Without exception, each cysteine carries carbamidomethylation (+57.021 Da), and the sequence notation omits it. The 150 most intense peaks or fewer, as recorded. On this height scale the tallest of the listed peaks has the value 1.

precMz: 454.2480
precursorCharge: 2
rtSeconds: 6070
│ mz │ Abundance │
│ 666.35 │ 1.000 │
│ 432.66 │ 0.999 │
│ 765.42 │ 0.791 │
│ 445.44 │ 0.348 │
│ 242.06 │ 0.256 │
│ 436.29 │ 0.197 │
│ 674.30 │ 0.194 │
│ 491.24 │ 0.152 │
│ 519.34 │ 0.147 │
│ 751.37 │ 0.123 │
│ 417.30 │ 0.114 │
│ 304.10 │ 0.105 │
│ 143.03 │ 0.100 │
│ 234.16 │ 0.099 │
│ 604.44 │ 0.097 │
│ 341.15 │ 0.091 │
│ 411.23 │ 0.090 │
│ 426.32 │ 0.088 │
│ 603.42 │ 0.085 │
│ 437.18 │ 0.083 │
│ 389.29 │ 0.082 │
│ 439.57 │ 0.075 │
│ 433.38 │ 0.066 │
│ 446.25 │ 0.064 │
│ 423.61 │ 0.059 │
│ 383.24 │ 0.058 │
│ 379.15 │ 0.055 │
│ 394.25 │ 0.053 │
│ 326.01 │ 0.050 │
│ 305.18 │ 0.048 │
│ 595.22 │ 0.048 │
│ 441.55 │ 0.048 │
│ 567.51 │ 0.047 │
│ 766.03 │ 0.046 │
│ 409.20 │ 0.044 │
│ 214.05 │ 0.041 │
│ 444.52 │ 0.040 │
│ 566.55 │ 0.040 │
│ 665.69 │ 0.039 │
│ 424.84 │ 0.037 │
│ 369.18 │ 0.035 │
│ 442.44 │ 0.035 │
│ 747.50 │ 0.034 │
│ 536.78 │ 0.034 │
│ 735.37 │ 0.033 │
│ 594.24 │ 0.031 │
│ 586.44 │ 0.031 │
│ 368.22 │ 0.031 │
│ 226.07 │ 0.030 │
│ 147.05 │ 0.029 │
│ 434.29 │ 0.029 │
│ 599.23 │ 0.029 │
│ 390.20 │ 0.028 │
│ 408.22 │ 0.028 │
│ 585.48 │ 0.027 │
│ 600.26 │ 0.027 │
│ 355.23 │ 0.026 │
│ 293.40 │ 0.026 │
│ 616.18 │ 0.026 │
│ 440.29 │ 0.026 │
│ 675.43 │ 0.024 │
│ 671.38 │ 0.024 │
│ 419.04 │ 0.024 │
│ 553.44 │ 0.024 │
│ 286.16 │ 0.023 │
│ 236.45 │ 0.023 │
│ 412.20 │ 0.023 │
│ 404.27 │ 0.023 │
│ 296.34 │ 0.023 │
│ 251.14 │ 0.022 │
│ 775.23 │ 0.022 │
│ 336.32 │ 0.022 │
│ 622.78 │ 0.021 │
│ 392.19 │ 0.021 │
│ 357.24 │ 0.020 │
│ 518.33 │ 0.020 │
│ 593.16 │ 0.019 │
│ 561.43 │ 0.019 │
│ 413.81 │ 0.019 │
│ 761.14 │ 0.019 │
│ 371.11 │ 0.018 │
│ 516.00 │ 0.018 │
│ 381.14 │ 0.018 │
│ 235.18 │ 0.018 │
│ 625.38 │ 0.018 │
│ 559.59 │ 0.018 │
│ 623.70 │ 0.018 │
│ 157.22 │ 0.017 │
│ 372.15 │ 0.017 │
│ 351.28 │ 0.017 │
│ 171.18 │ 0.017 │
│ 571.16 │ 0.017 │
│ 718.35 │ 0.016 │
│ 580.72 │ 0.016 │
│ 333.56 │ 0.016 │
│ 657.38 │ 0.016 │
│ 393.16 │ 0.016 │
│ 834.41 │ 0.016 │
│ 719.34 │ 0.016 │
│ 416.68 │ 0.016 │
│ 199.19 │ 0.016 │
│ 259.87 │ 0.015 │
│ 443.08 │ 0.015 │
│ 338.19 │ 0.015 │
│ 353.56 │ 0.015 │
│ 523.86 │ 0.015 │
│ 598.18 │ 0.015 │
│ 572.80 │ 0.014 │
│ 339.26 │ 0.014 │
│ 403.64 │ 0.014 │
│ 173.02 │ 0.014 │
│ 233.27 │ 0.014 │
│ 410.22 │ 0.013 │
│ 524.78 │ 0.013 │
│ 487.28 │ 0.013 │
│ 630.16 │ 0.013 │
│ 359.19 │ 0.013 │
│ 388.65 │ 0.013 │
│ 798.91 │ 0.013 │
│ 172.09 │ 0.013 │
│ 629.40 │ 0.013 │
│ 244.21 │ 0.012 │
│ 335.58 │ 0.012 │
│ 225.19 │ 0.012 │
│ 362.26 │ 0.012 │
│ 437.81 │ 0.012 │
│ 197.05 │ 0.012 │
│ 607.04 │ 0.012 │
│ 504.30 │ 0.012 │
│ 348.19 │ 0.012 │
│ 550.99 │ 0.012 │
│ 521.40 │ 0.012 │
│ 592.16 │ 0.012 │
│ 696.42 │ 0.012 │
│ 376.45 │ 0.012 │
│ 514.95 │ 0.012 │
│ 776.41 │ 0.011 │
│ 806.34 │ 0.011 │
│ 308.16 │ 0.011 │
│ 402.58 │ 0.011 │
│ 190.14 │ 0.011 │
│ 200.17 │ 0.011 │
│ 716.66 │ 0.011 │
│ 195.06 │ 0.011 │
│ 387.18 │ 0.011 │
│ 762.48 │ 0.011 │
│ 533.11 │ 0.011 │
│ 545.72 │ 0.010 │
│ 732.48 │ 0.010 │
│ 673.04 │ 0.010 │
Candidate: [+43.0058]-VVFDVASK [75%]
Peak labels: 143.03 -> b1+, 147.05 -> y1+, 234.16 -> y2+, 242.06 -> b2+, 389.29 -> b3+, 390.20 -> b3+ isotope, 404.27 -> y4+, 445.44 -> precursor-H2O++, 519.34 -> y5+, 603.42 -> b5+, 666.35 -> y6+, 674.30 -> b6+, 675.43 -> b6+ isotope, 747.50 -> y7-H2O+, 765.42 -> y7+

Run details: The sample derives from Bacillus subtilis subsp. subtilis str. 168. Sample conditions: strain: 168 trp+; material: cells; extract: Lys-C digest; method: LTQ Orbitrap Elite, CID. Fragment ions were generated by CID. The fragment scans are low resolution (about ±0.5 m/z).